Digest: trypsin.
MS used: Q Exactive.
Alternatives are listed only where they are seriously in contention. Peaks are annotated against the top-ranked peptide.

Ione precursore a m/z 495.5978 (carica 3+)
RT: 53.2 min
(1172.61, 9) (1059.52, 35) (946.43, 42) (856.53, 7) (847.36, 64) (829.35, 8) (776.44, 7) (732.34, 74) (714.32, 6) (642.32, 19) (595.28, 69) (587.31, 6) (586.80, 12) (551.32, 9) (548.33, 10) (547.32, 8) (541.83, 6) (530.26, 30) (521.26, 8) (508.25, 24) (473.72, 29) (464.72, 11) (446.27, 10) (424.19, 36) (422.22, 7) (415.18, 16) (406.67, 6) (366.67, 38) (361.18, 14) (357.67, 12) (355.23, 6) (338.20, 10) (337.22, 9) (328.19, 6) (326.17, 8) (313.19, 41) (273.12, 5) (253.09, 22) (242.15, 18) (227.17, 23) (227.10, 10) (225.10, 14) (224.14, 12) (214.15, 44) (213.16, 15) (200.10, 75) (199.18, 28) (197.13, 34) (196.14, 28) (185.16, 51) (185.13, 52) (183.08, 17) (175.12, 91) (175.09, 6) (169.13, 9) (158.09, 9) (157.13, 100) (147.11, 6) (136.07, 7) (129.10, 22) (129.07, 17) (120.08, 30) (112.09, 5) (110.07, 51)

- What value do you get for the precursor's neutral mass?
  1483.772 Da [(m/z − 1.00728) × 3].

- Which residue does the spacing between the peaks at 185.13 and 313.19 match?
  The gap amounts to 128.06; the matching residue is glutamine (Q) at residue mass 128.06.

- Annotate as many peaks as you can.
  110.07 = Imm-H, 112.09 = Imm-R-17, 120.08 = Imm-F, 157.13 = a2, 158.09 = y1-17, 175.12 = y1, 185.13 = b2, 185.16 = int(LV-28), 199.18 = int(IL-28), 200.10 = int(AQ), 213.16 = int(LV), 214.15 = int(QI-28), 225.10 = int(HS), 227.17 = int(IL), 242.15 = int(QI), 253.09 = int(DH), 273.12 = y2-17, 313.19 = b3, 328.19 = int(LVD), 355.23 = int(QIL), 357.67 = y6-18^2+, 361.18 = y3, 366.67 = y6^2+, 415.18 = y7-18^2+, 424.19 = y7^2+, 464.72 = y8-18^2+, 473.72 = y8^2+, 508.25 = y4, 521.26 = y9-18^2+, 530.26 = y9^2+, 586.80 = y10^2+, 595.28 = y5, 642.32 = y11-17^2+, 714.32 = y6-18, 732.34 = y6, 829.35 = y7-18, 847.36 = y7, 946.43 = y8, 1059.52 = y9, 1172.61 = y10

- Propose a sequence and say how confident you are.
  LAQILVDHSFADR (prob. 0.99)

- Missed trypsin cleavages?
  Zero.

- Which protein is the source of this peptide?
  Acetylornithine aminotransferase (argD, A0A0K2G7C3), residues 86 to 98.